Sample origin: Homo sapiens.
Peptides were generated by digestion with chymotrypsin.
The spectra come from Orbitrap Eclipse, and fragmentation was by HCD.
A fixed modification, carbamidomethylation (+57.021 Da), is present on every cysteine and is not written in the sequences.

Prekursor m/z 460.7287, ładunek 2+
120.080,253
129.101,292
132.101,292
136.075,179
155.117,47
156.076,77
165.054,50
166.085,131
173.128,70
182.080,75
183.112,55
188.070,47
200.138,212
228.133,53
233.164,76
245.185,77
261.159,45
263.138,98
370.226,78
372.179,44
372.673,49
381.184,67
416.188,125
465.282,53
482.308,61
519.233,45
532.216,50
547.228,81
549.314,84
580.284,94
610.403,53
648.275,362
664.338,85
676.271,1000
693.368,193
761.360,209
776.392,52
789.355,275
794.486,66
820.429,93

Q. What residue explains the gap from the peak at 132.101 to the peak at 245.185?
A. The separation is 113.084, consistent with leucine or isoleucine (L/I) at residue mass 113.084.

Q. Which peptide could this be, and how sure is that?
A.
1. GSDRMELL (confidence 99%)

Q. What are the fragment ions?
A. y1 (132.101); y2 (245.185); y6 (776.392); b4 (416.188); b5 (547.228); b6 (676.271); b7 (789.355); a5 (519.233); a6 (648.275); a7 (761.360); internal-DRME (532.216)

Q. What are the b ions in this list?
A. b4, b5, b6 and b7.

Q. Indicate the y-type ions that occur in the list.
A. y1, y2 and y6.

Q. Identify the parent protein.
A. Glutathione S-transferase kappa 1 (GSTK1, Q9Y2Q3), residues 199 to 206.